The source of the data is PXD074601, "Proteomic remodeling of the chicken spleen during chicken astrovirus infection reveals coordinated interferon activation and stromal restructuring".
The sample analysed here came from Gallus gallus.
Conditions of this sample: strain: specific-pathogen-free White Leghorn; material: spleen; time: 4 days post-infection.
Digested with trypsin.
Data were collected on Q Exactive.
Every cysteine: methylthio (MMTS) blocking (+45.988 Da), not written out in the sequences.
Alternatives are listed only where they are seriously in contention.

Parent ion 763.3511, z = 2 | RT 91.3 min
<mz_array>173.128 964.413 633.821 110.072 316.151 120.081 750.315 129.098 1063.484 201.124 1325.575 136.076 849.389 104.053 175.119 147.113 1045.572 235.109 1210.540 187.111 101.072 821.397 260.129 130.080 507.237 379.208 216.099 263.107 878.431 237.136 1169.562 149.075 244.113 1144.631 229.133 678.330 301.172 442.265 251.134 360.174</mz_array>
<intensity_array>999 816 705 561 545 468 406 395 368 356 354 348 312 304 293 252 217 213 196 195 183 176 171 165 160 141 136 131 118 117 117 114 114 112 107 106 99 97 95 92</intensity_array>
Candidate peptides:
1. SIDFVDVNESNMR 0.99
Chemical formula: C63H100N18O24S | Calculated mass: 1524.6879 Da | Error: -0.1 ppm | Explained intensity: 51% | Cleavages seen: 8 of 12 | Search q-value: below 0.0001 | Precursor neutral mass: 1524.688 Da | Order taken from the database: S1-I2, N8-E9, S10-M12
Fragment ions: M immonium = 104.053, F immonium = 120.081, a2 = 173.128, y1 = 175.119, b2 = 201.124, b3 = 316.151, y4 = 507.237, y6 = 750.315, y7 = 849.389, y8 = 964.413, y9 = 1063.484, y10 = 1210.540, y11 = 1325.575